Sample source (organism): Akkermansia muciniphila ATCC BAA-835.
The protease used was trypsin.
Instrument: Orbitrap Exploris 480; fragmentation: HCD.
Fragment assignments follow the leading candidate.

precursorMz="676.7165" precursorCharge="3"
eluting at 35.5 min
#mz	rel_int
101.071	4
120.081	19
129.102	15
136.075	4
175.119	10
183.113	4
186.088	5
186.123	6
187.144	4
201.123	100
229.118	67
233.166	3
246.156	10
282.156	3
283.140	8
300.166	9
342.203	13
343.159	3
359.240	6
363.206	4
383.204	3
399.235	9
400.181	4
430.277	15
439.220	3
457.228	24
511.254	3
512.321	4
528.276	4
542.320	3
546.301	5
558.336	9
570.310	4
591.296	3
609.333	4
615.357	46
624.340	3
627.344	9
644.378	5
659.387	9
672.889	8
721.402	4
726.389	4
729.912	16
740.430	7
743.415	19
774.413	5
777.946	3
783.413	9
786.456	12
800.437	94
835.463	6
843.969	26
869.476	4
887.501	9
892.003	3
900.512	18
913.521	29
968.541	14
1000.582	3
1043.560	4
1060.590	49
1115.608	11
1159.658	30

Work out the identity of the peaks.
175.119 = y(1), 246.156 = y(2), 359.240 = y(3), 430.277 = y(4), 558.336 = y(5), 615.357 = y(6), 743.415 = y(7), 800.437 = y(8), 913.521 = y(9), 1060.590 = y(10), 1159.658 = y(11), 644.378 = y(12)(2+), 672.889 = y(13)(2+), 729.912 = y(14)(2+), 786.456 = y(15)(2+), 843.969 = y(16)(2+), 900.512 = y(17)(2+), 229.118 = b(2), 342.203 = b(3), 457.228 = b(4), 570.310 = b(5), 869.476 = b(8), 968.541 = b(9), 1115.608 = b(10), 726.389 = y(7)-17, 783.413 = y(8)-17, 1043.560 = y(10)-17, 721.402 = y(14)-17(2+), 777.946 = y(15)-17(2+), 439.220 = b(4)-18, 201.123 = a(2), 542.320 = a(5), 186.088 = GQ internal, 186.123 = GK internal, 300.166 = NGK internal, 343.159 = DIN internal, 399.235 = NGKV internal, 400.181 = DING internal, 101.071 = imm(Q), 120.081 = imm(F)

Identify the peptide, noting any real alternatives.
DLLDINGKVFIGQGQAIAR (99%)

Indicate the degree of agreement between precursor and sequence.
A theoretical m/z of 676.7127 puts the error at +5.6 ppm.

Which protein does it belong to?
Malate dehydrogenase (mdh, B2UKY5), residues 100 to 118.